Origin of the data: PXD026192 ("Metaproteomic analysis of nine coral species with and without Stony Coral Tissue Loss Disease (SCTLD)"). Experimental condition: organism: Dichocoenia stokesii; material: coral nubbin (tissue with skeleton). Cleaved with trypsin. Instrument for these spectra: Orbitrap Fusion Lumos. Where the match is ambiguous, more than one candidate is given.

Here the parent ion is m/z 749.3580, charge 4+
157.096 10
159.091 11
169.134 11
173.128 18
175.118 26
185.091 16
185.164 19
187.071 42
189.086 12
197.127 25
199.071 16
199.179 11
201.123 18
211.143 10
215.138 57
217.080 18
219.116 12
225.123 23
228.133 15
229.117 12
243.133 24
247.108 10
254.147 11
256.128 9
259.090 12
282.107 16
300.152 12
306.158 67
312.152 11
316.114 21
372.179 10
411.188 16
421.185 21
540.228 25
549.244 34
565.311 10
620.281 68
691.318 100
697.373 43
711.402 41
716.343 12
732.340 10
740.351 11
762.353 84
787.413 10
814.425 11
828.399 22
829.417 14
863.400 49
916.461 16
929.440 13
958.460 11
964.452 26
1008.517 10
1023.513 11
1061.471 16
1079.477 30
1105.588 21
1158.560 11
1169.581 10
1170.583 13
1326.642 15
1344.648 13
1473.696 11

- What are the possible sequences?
  ELGEELESLKSELEESIDTTAAAQDMR
Estimated confidence: 99%

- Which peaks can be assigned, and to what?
  173.128,internal-SL-CO
175.118,y1
187.071,internal-GE
189.086,internal-ES-CO
199.071,internal-ES-H2O
201.123,internal-SL
215.138,a2
217.080,internal-ES
225.123,b2-H2O
229.117,internal-ID
243.133,b2
259.090,internal-EE
300.152,b3
306.158,y2
316.114,internal-GEE
411.188,b4-H2O
421.185,y3
540.228,b5-H2O
549.244,y4
620.281,y5
691.318,y6
762.353,y7
863.400,y8
958.460,b17^2
964.452,y9
1061.471,y10-H2O
1079.477,y10
1326.642,b12-H2O
1344.648,b12

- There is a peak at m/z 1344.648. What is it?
  m/z 1344.648 is assigned as b12, that is, the first 12 residues (ELGEELESLKSE), charge 1+.

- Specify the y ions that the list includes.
  y1, y2, y3, y4, y5, y6, y7, y8, y9 and y10.

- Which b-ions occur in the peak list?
  b2, b3, b12 and b17.